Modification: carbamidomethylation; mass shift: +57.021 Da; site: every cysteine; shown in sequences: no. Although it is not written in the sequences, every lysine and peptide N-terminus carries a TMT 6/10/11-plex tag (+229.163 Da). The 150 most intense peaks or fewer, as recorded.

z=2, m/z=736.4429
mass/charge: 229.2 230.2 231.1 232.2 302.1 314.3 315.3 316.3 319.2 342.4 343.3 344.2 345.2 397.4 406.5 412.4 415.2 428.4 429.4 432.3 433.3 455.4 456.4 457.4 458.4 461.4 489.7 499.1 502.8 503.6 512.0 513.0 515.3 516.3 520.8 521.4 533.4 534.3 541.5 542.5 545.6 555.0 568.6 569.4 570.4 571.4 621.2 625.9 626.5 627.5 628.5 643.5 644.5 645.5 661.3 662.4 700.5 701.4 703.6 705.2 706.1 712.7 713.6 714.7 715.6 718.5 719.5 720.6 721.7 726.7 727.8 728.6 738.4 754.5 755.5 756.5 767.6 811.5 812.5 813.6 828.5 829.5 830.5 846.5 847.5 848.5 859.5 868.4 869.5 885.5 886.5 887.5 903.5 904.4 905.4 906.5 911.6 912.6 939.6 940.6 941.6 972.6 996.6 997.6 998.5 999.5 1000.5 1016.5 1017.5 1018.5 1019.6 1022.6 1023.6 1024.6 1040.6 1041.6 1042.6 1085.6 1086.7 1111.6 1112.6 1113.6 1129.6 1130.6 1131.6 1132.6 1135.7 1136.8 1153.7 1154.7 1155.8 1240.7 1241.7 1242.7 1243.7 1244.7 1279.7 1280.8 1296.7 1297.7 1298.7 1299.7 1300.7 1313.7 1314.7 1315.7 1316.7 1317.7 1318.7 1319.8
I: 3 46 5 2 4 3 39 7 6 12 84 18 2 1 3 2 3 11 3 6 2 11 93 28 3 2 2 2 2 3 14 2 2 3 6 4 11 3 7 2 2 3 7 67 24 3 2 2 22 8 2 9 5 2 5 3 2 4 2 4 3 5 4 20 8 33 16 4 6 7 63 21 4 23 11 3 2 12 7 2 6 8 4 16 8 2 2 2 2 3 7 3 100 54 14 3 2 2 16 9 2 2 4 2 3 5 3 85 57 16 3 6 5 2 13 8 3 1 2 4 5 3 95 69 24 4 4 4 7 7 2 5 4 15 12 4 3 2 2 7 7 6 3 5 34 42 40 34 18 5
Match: IILGQGQTLSGR
Estimated probability: 99%
Alternatives: none found
Elemental formula: C61[13C]4H115N18[15N]O19 | Error: -0.6 ppm | Backbone bonds with an ion: 10 of 11 | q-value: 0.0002 | Observed mass: 1470.871 Da
Peak assignments: 319.2: y3 | 432.3: y4 | 533.4: y5 | 661.3: y6 | 718.5: y7 | 846.5: y8 | 903.5: y9 | 1016.5: y10 | 1129.6: y11 | 343.3: b1 | 456.4: b2 | 569.4: b3 | 626.5: b4 | 754.5: b5 | 811.5: b6 | 939.6: b7 | 1040.6: b8 | 1153.7: b9 | 1240.7: b10 | 302.1: y3-NH3 | 516.3: y5-NH3 | 701.4: y7-NH3 | 828.5: y8-H2O | 885.5: y9-H2O | 886.5: y9-NH3 | 1022.6: b8-H2O | 1135.7: b9-H2O | 1279.7: b11-H2O | 315.3: a1 | 428.4: a2 | 541.5: a3 | 727.8: precursor-H2O^2 | 433.3: y4 13C | 457.4: b2 13C | 534.3: y5 13C | 570.4: b3 13C | 627.5: b4 13C | 662.4: y6 13C | 719.5: y7 13C | 755.5: b5 13C | 812.5: b6 13C | 847.5: y8 13C | 887.5: y9-NH3 13C | 904.4: y9 13C | 940.6: b7 13C | 1017.5: y10 13C | 1041.6: b8 13C | 1130.6: y11 13C | 1241.7: b10 13C

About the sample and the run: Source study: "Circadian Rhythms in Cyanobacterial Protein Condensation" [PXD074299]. The origin of the sample is Synechococcus elongatus PCC 7942 = FACHB-805. Sample conditions: strain: PCC 7942; time: dusk; extract: insoluble pellet fraction. The proteins were cleaved with trypsin. Acquired on Orbitrap Fusion Lumos with CID. Expect fragment mass errors of up to 0.5 m/z.